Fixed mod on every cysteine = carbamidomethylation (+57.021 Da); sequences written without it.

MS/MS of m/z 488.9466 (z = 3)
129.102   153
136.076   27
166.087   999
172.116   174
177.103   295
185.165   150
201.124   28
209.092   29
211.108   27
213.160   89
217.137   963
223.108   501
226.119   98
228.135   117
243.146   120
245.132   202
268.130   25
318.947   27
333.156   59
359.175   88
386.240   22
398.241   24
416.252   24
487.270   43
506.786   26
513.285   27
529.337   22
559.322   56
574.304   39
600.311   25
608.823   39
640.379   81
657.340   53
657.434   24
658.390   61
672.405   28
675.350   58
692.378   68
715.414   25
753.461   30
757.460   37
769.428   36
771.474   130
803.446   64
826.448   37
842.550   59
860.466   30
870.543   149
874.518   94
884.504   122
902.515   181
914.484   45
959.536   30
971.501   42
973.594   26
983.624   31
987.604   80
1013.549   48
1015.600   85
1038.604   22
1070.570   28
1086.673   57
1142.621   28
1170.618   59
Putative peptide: MINKSTKVIVQGF
Estimated confidence: very strong, 99%
PTMs: none; Chemical formula: C66H113N17O18S; Mass error: +0.6 ppm; Explained intensity: 65%; Bonds covered: 10 of 12; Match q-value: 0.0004; Protein match: Succinate--CoA ligase [ADP/GDP-forming] subunit alpha, mitochondrial (sucl-2, O02642); Neutral mass: 1463.818 Da; Order not fixed by the main ion series: M1-I2, V10-Q11
Fragment annotation: 166.087 is y1; 223.108 is y2; 245.132 is b2; 359.175 is b3; 487.270 is b4; 574.304 is b5; 675.350 is b6; 803.446 is b7; 902.515 is b8; 1015.600 is b9; 333.156 is y3-H2O; 658.390 is y12-H2O²⁺; 657.340 is b6-H2O; 884.504 is b8-H2O; 217.137 is a2; 874.518 is a8; 987.604 is a9; 185.165 is int(VI-CO); 213.160 is int(VI); 228.135 is int(IN); 243.146 is int(NK); 398.241 is int(IVQG); 416.252 is int(STKV)

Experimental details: Sample organism: Caenorhabditis elegans. Conditions of this sample: strain: syp-4::ha(ie29); gfp::cosa-1(meIs8); genotype: HA-tagged SYP-4, GFP-tagged COSA-1; material: meiotic nuclei from germline; time: young adult (48 hours after L1); medium: peptone-enriched nematode growth medium with E. coli OP50; treatment: bait: anti-HA antibody (SYP-4::HA); extract: anti-HA immunoprecipitation, in-gel digestion. Protein cleavage by chymotrypsin.